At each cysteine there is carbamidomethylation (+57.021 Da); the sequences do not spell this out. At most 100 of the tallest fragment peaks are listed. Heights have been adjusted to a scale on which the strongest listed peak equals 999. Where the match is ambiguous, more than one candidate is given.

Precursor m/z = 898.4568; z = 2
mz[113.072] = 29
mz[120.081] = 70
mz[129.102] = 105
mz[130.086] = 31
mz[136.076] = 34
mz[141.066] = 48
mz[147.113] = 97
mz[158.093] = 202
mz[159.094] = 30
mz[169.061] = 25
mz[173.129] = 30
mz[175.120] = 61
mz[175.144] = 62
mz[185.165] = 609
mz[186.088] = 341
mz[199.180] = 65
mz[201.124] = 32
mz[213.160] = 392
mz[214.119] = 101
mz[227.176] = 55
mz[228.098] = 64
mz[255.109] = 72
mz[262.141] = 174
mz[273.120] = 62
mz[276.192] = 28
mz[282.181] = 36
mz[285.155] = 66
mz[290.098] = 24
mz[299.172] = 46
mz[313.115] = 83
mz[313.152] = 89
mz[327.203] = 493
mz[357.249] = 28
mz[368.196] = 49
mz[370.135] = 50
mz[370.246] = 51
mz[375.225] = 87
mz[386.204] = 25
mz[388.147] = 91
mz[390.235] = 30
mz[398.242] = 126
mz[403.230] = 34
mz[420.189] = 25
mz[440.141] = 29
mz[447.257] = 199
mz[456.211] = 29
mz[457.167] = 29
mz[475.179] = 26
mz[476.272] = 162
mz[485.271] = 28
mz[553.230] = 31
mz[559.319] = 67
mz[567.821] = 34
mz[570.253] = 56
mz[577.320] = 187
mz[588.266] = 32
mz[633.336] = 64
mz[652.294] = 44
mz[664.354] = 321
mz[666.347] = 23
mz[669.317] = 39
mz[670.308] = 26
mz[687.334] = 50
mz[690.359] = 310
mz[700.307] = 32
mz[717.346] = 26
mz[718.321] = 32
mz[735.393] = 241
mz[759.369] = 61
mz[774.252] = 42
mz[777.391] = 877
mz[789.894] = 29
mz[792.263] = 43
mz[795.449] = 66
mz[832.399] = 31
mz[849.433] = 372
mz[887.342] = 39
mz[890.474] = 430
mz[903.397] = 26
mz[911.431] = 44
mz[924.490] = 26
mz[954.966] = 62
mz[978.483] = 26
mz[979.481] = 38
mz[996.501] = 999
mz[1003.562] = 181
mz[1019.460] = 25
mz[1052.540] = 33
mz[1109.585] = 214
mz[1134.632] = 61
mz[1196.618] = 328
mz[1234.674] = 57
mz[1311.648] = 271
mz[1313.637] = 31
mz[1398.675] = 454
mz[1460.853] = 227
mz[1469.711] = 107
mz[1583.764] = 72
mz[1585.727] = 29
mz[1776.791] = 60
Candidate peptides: {"LVNASDSIFNASTTLDK": "99%"}
Modifications: none
Calculated monoisotopic mass: 1794.9000 Da
Precursor error: -0.5 ppm
Share of listed intensity explained: 62%
Backbone bonds with an ion: 15 of 16
Observed mass: 1794.899 Da
Stretches of unproven order: L1-V2
Peak assignments: 147.113 (y1+); 262.141 (y2+); 375.225 (y3+); 476.272 (y4+); 577.320 (y5+); 664.354 (y6+); 735.393 (y7+); 849.433 (y8+); 996.501 (y9+); 1109.585 (y10+); 1196.618 (y11+); 1311.648 (y12+); 1398.675 (y13+); 1469.711 (y14+); 1583.764 (y15+); 213.160 (b2+); 327.203 (b3+); 398.242 (b4+); 485.271 (b5+); 687.334 (b7+); 129.102 (y1-H2O+); 130.086 (y1-NH3+); 832.399 (y8-NH3+); 978.483 (y9-H2O+); 979.481 (y9-NH3+); 669.317 (b7-H2O+); 670.308 (b7-NH3+); 185.165 (a2+); 370.246 (a4+); 158.093 (int NA-CO); 173.129 (int SI-CO); 186.088 (int NA); 201.124 (int SI); 214.119 (int VN); 255.109 (int NAS-H2O); 273.120 (int NAS); 285.155 (int VNA); 290.098 (int SDS); 388.147 (int NASD); 420.189 (int FNAS); 120.081 (Imm-F)

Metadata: Species of origin: Trypanosoma brucei. Experimental condition: material: cells; time: bloodstream form. The peptides come from proteins digested with trypsin. Acquisition was done on Q Exactive. Where isotope peaks gave a fragment's charge, it was converted to its singly charged m/z.